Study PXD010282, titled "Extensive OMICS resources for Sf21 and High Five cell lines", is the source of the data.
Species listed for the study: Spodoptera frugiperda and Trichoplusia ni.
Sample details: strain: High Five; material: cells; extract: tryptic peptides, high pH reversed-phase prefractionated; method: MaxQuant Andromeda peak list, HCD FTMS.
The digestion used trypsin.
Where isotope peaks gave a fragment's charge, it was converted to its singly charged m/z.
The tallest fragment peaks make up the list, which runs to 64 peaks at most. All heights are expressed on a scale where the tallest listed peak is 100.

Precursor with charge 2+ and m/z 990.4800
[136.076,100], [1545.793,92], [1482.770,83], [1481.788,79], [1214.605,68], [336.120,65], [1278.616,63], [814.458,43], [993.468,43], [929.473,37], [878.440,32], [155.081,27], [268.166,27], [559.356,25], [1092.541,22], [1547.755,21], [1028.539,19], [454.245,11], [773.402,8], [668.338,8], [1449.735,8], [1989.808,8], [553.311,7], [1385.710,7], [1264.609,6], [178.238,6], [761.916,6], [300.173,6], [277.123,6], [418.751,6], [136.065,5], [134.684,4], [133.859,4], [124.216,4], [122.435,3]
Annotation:
- y5+, 559.356
- y8+ +GM(ox)D, 878.440
- y9+ +D, 993.468
- y10+ +V, 1092.541
- y11+ +W, 1278.616
- y14+ +PGI, 1545.793
- y14++, 773.402
- b3+ +GDY, 336.120
- y9-CH4SO+, 929.473
- y10-CH4SO+, 1028.539
- int. PG, 155.081
- int. PGI, 268.166
- int. IW, 300.173
- int. PGIW, 454.245
- int. PGIWV, 553.311
- int. PGIWVD, 668.338
- imm(Y), 136.076
Sequence: GDYVPGIWVDGM(ox)DVLATR, very likely
Modifications: oxidation on M12 | Calculated mass: 1978.9459 Da | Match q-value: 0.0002 | From protein: Pyruvate dehydrogenase E1 component subunit alpha (LOC113499844, A0A7E5W6S4) | Position in protein: 250-267 | Protein's organism: Trichoplusia ni | Residues the ladder does not order: G1-Y3, P5-I7, G11-D13, V14-R18